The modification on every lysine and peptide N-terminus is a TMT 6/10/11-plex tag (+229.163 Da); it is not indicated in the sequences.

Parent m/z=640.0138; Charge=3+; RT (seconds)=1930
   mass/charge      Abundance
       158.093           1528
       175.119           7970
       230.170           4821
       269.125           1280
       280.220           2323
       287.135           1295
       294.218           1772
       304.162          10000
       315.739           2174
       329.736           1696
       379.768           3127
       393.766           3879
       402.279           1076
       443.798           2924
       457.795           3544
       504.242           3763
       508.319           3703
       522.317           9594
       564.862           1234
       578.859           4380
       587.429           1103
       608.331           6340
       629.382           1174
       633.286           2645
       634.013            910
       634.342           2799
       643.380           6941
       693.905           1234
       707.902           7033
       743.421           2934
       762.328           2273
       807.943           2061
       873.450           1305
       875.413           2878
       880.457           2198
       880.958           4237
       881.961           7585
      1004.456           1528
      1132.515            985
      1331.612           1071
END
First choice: KAQQELEEAEER
Probability: 0.99
Other possibilities: none found
Modified residues: only the fixed ones | Elemental formula: C75[13C]8H138N20[15N]2O29 | Theoretical neutral mass: 1917.0209 Da | Cleavages seen: 11 of 11 | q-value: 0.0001 | Measured neutral mass: 1917.020 Da | Residues the ladder does not order: none
Assigned peaks: y1-NH3 = 158.093; y1 = 175.119; intact tag = 230.170; y2-NH3 = 287.135; b1 2+ = 294.218; y2 = 304.162; b2 2+ = 329.736; b3 2+ = 393.766; b4 2+ = 457.795; y4 = 504.242; b5 2+ = 522.317; b6 2+ = 578.859; b1 = 587.429; y5 = 633.286; precursor-H2O 3+ = 634.013; precursor-NH3 3+ = 634.342; b7 2+ = 643.380; b8 2+ = 707.902; b9 2+ = 743.421; y6 = 762.328; b10 2+ = 807.943; y7 = 875.413; y8 = 1004.456; y9 = 1132.515; y11 = 1331.612

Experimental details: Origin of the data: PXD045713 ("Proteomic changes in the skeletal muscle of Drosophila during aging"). Taxon: Drosophila melanogaster. Experimental condition: run type: fraction series; strain: w1118; material: thorax (skeletal muscle), male; mixed conditions: age 1 week and 8 weeks; fraction: 6. Digest: trypsin. Acquisition: HCD on Orbitrap Fusion.